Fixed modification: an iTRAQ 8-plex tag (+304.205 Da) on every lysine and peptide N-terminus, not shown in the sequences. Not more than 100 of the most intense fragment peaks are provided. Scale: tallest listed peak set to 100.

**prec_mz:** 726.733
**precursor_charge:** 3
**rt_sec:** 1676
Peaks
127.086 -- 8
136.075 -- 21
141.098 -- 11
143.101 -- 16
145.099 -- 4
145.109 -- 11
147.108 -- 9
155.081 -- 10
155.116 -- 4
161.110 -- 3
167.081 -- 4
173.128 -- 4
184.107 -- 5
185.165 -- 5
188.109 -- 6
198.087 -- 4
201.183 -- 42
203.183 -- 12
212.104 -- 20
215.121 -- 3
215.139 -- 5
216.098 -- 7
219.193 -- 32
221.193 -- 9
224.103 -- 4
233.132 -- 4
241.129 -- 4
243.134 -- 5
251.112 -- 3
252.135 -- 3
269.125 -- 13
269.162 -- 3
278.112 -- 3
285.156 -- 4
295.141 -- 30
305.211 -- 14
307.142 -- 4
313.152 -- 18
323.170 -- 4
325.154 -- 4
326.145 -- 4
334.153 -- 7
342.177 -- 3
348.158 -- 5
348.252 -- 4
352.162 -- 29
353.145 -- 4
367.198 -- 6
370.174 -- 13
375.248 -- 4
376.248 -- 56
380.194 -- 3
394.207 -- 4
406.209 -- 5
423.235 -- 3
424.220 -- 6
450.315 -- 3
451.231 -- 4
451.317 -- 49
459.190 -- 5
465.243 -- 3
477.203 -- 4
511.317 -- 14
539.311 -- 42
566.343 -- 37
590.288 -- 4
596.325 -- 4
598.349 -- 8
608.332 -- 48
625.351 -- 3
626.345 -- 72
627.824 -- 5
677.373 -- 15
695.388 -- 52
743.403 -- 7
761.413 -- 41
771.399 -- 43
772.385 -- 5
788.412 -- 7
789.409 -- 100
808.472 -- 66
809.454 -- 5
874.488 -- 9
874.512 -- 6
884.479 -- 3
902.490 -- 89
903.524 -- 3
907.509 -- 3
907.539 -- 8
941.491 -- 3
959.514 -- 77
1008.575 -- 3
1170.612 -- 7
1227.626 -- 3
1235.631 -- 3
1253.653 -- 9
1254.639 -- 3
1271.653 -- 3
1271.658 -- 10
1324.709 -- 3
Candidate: AYSYIGPNTVIEDK
Match probability: 0.99
Mods: only the fixed ones | Share of listed intensity explained: 73% | Cleavages seen: 12 of 13 | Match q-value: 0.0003 | Protein: NDP-sugar synthase (TEU_08870, A0A097QVD8) | Taxon: Thermococcus eurythermalis | Precursor neutral mass: 2177.177 Da | Residues the ladder does not order: P7-N8
Fragment ions: 789.409 (b4) | 902.490 (b5) | 959.514 (b6) | 626.345 (b3) | 808.472 (y4) | 376.248 (b1) | 695.388 (y3) | 451.317 (y1) | 608.332 (b3-H2O) | 771.399 (b4-H2O) | 539.311 (b2) | 761.413 (a4) | 566.343 (y2) | 295.141 (internal-PNT-H2O) | 136.075 (Y immonium) | 212.104 (internal-PN) | 313.152 (internal-PNT) | 677.373 (y3-H2O) | 511.317 (a2) | 305.211 (tag ion) | 269.125 (internal-GPN) | 370.174 (internal-GPNT) | 155.081 (internal-GP) | 1271.658 (b9) | 1253.653 (b9-H2O) | 598.349 (a3) | 907.539 (y5) | 127.086 (internal-GP-CO) | 216.098 (internal-NT) | 1170.612 (b8) | 215.139 (internal-IE-CO) | 184.107 (internal-PN-CO) | 243.134 (internal-IE) | 198.087 (internal-NT-H2O) | 348.252 (a1) | 1008.575 (y6) | 941.491 (b6-H2O) | 884.479 (b5-H2O) | 1254.639 (b9-NH3)

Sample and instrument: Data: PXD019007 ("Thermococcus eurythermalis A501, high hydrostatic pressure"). This one is from Thermococcus eurythermalis. Experimental condition: strain: A501; material: cells; medium: Thermococcales rich medium; genome: CP008887-CP008888. Protein cleavage by trypsin. The instrument used was TripleTOF 5600.